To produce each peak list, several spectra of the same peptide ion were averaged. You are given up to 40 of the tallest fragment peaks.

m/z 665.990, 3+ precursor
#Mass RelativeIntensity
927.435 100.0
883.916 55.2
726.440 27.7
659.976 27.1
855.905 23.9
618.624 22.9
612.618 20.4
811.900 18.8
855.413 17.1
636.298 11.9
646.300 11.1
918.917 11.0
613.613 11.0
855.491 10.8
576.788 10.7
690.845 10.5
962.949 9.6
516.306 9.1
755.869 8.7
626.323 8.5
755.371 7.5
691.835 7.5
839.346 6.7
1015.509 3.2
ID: AASGSNQEVHC[Carbamidomethyl]EPLEVIR
Posterior probability: 0.99
Modifications: carbamidomethylation on C11; Molecular formula: C82H134N26O30S; Calculated mass: 1994.9480 Da; Share of listed intensity explained: 81%; Backbone bonds with an ion: 12 of 17
Peak labels:
y4	516.31
y9^2+	576.79
y16^3+	618.62
y10^2+	626.32
precursor-18^3+	659.98
y11^2+	690.85
y6	726.44
y13^2+	811.90
y14^2+	855.41
y7	855.49
y14^2+ 13C	855.91
y15^2+	883.92
y16-17^2+	918.92
y16^2+	927.44
y17^2+	962.95
y8	1015.51

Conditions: Sample origin: Zea mays. Fragmentation type: CID.